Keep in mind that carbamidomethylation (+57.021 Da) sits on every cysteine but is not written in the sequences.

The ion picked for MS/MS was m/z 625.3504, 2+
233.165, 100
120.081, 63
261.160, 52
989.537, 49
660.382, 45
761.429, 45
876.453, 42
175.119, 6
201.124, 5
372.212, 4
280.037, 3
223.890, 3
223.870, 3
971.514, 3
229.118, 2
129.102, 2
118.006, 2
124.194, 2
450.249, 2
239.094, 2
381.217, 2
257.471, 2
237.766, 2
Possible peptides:
* LFLDTPIFQR (prob. 0.99)
Modifications: none
Calculated monoisotopic mass: 1248.6867 Da
Precursor error: -0.3 ppm
Explained intensity: 95%
Precursor neutral mass: 1248.686 Da
Peaks accounted for:
y1 +R	175.119
y3 +FQ	450.249
y5 +PI	660.382
y6 +T	761.429
y6++	381.217
y7 +D	876.453
y8 +L	989.537
b2 +LF	261.160
y6-H2O++	372.212
a2	233.165
int LD-CO	201.124
int LD	229.118
imm. F	120.081

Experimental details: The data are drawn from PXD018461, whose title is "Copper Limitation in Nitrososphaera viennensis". The sample was prepared from Nitrososphaera viennensis EN76. The sample: strain: EN76; material: cells; treatment: copper limitation (TETA chelator); time: 13 days; extract: TRIzol protein extract. The protease used was trypsin. Instrument = Q Exactive Plus. Fragment peaks have been charge-reduced to 1+ wherever their charge could be determined.